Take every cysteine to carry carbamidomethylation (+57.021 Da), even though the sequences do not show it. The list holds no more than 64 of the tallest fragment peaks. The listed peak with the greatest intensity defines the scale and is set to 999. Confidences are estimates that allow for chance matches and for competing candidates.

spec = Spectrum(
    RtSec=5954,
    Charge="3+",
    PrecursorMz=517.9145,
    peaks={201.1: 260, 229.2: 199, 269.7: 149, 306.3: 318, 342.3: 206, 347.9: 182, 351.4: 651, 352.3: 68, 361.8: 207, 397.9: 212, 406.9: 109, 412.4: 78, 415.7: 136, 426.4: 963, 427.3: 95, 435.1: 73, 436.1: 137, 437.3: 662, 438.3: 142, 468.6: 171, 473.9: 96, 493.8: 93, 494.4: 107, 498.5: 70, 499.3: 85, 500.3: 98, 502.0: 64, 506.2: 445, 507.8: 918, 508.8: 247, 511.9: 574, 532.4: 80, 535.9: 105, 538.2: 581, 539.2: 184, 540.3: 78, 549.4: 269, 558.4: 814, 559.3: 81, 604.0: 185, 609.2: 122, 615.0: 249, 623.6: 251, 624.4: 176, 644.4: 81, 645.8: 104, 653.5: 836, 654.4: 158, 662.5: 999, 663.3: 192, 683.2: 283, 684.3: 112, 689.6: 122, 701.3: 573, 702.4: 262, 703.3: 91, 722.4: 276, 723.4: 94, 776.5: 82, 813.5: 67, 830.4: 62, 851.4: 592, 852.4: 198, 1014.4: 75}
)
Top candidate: DIVHSGLEYTMMR
Est. probability: 99%
Other contenders: none in contention
Modified residues: none
Formula: C66H106N18O21S2
Theoretical neutral mass: 1550.7221 Da
Precursor mass error: -0.3 ppm
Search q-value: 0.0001
Neutral mass: 1550.722 Da
Order not shown by the fragments: D1-I2, V3-G6
Annotation:
- a2, 201.1
- b2, 229.2
- y4++, 269.7
- y2, 306.3
- y5++, 351.4
- b7++, 361.8
- y6++, 415.7
- b8++, 426.4
- y3, 437.3
- y3 iso1, 438.3
- b9++, 507.8
- precursor-H2O+++, 511.9
- y4, 538.2
- y4 iso1, 539.2
- b10-H2O++, 549.4
- b10++, 558.4
- y10-H2O++, 604.0
- b6, 609.2
- b11-H2O++, 615.0
- y11++, 662.5
- b12++, 689.6
- y5, 701.3
- y5 iso1, 702.4
- b7, 722.4
- b7 iso1, 723.4
- y6, 830.4
- b8, 851.4
- b8 iso1, 852.4
- b9, 1014.4

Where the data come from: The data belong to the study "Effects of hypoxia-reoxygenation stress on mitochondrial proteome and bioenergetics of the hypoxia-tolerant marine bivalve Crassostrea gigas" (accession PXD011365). The origin of the sample is Magallana gigas. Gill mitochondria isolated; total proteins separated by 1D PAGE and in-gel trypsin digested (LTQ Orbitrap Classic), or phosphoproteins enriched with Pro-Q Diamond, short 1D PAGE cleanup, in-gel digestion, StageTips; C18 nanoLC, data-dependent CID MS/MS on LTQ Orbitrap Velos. Cleaved with trypsin. Tandem mass spectra were obtained by CID. Fragment masses are of low resolution, good to about 0.5 m/z.